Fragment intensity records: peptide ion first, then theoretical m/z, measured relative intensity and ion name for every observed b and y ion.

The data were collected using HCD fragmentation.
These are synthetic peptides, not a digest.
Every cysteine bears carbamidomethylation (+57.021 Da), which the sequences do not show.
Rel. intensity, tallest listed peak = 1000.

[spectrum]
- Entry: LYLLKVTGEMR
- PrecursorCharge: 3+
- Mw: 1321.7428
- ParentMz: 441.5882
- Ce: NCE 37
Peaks
x:692.340 | i:1000 | label:y6
x:593.271 | i:838 | label:y5
x:820.435 | i:512 | label:y7
x:306.159 | i:410 | label:y2
x:277.155 | i:311 | label:b2
x:175.119 | i:227 | label:y1
x:933.519 | i:225 | label:y8
x:492.223 | i:204 | label:y4
x:410.721 | i:136 | label:y7²⁺
x:390.239 | i:36 | label:b3
x:435.202 | i:28 | label:y3
x:467.263 | i:23 | label:y8²⁺
x:1046.603 | i:13 | label:y9
x:605.337 | i:9 | label:y10²⁺

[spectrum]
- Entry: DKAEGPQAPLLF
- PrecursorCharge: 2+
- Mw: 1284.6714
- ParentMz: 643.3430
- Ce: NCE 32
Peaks
x:1007.516 | i:1000 | label:b10
x:797.379 | i:736 | label:b8
x:279.170 | i:679 | label:y2
x:166.086 | i:550 | label:y1
x:489.307 | i:326 | label:y4
x:399.193 | i:217 | label:b8²⁺
x:447.719 | i:207 | label:b9²⁺
x:726.342 | i:168 | label:b7
x:1120.600 | i:166 | label:b11
x:444.209 | i:113 | label:b4
x:244.129 | i:63 | label:b2
x:501.230 | i:59 | label:b5
x:315.166 | i:58 | label:b3
x:504.261 | i:52 | label:b10²⁺
x:363.674 | i:45 | label:b7²⁺
x:560.344 | i:45 | label:y5
x:894.432 | i:39 | label:b9
x:842.477 | i:31 | label:y8
x:785.456 | i:20 | label:y7
x:560.803 | i:18 | label:b11²⁺
x:598.283 | i:18 | label:b6
x:392.254 | i:16 | label:y3

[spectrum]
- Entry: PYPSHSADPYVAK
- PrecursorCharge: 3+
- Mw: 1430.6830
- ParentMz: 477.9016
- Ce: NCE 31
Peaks
x:586.291 | i:1000 | label:y11²⁺
x:577.334 | i:690 | label:y5
x:261.123 | i:535 | label:b2
x:494.248 | i:403 | label:y9²⁺
x:218.150 | i:314 | label:y2
x:147.113 | i:302 | label:y1
x:667.822 | i:254 | label:y12²⁺
x:850.430 | i:237 | label:y8
x:428.185 | i:215 | label:b8²⁺
x:692.361 | i:193 | label:y6
x:537.764 | i:173 | label:y10²⁺
x:855.363 | i:142 | label:b8
x:763.398 | i:140 | label:y7
x:476.712 | i:106 | label:b9²⁺
x:317.218 | i:102 | label:y3
x:291.637 | i:101 | label:b5²⁺
x:382.203 | i:80 | label:y7²⁺
x:335.153 | i:80 | label:b6²⁺
x:1115.479 | i:74 | label:b10
x:1074.521 | i:54 | label:y10
x:289.171 | i:49 | label:y5²⁺
x:987.489 | i:44 | label:y9

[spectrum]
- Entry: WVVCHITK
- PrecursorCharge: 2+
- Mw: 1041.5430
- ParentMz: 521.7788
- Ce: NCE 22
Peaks
x:757.403 | i:1000 | label:y6
x:286.155 | i:451 | label:b2
x:658.334 | i:191 | label:y5
x:856.471 | i:140 | label:y7
x:248.160 | i:83 | label:y2
x:147.113 | i:63 | label:y1
x:385.223 | i:58 | label:b3
x:795.397 | i:55 | label:b6
x:896.445 | i:53 | label:b7
x:379.205 | i:50 | label:y6²⁺
x:498.303 | i:43 | label:y4
x:428.739 | i:35 | label:y7²⁺
x:361.245 | i:27 | label:y3
x:682.313 | i:23 | label:b5
x:545.254 | i:9 | label:b4

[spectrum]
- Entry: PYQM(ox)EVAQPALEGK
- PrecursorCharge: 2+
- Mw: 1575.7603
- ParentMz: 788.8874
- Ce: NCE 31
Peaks
x:614.351 | i:1000 | label:y6
x:813.446 | i:377 | label:y8
x:204.134 | i:314 | label:y2
x:389.182 | i:307 | label:b3
x:261.123 | i:238 | label:b2
x:333.177 | i:224 | label:y3
x:963.424 | i:210 | label:b8
x:665.260 | i:200 | label:b5
x:912.515 | i:196 | label:y9
x:764.328 | i:185 | label:b6
x:1041.557 | i:175 | label:y10
x:446.261 | i:168 | label:y4
x:1188.593 | i:144 | label:y11
x:835.365 | i:134 | label:b7
x:536.217 | i:123 | label:b4
x:742.409 | i:99 | label:y7
x:517.298 | i:52 | label:y5
x:147.113 | i:52 | label:y1
x:658.829 | i:44 | label:y12²⁺
x:1316.651 | i:37 | label:y12
x:1131.514 | i:34 | label:b10
x:1060.477 | i:14 | label:b9
x:1479.715 | i:14 | label:y13
x:740.361 | i:13 | label:y13²⁺
x:1244.598 | i:13 | label:b11
x:1373.641 | i:7 | label:b12
x:594.800 | i:7 | label:y11²⁺

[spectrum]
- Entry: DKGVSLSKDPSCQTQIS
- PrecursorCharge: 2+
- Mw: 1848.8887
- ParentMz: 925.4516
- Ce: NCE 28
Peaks
x:816.388 | i:1000 | label:b15²⁺
x:872.930 | i:910 | label:b16²⁺
x:930.489 | i:331 | label:b9
x:400.219 | i:194 | label:b4
x:920.414 | i:174 | label:y8
x:600.335 | i:168 | label:b6
x:815.462 | i:162 | label:b8
x:752.359 | i:162 | label:b14²⁺
x:867.938 | i:148 | label:y16²⁺
x:1250.568 | i:124 | label:y11
x:244.129 | i:115 | label:b2
x:687.367 | i:106 | label:b7
x:701.835 | i:99 | label:b13²⁺
x:347.193 | i:62 | label:y3
x:487.251 | i:46 | label:b5
x:1114.574 | i:45 | label:b11
x:301.151 | i:44 | label:b3
x:448.240 | i:42 | label:y4

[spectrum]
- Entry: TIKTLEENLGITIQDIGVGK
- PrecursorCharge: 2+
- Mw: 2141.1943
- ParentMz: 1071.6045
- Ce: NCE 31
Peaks
x:360.224 | i:1000 | label:y4
x:1100.631 | i:943 | label:y11
x:930.525 | i:823 | label:y9
x:204.134 | i:711 | label:y2
x:473.308 | i:656 | label:y5
x:716.394 | i:454 | label:y7
x:964.539 | i:447 | label:y18²⁺
x:444.282 | i:432 | label:b4
x:1213.715 | i:374 | label:y12
x:588.335 | i:367 | label:y6
x:1456.801 | i:291 | label:y14
x:1042.578 | i:262 | label:b9
x:343.234 | i:257 | label:b3
x:1327.758 | i:256 | label:y13
x:686.408 | i:239 | label:b6
x:1212.683 | i:236 | label:b11
x:998.552 | i:233 | label:b19²⁺
x:829.478 | i:226 | label:y8
x:303.203 | i:220 | label:y3
x:215.139 | i:220 | label:b2
x:1585.843 | i:204 | label:y15
x:815.451 | i:199 | label:b7
x:557.366 | i:164 | label:b5
x:1099.599 | i:94 | label:b10
x:147.113 | i:75 | label:y1
x:1698.927 | i:72 | label:y16
x:929.494 | i:68 | label:b8
x:793.425 | i:67 | label:y15²⁺
x:1799.975 | i:62 | label:y17

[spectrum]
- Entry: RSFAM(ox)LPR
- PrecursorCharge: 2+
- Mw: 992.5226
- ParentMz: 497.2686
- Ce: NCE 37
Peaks
x:175.119 | i:1000 | label:y1
x:462.246 | i:606 | label:b4
x:272.172 | i:604 | label:y2
x:609.281 | i:474 | label:b5
x:722.365 | i:312 | label:b6
x:385.256 | i:308 | label:y3
x:837.429 | i:266 | label:y7
x:305.144 | i:153 | label:b5²⁺
x:603.328 | i:138 | label:y5
x:750.397 | i:90 | label:y6
x:244.140 | i:87 | label:b2
x:391.209 | i:81 | label:b3
x:819.418 | i:62 | label:b7
x:532.291 | i:37 | label:y4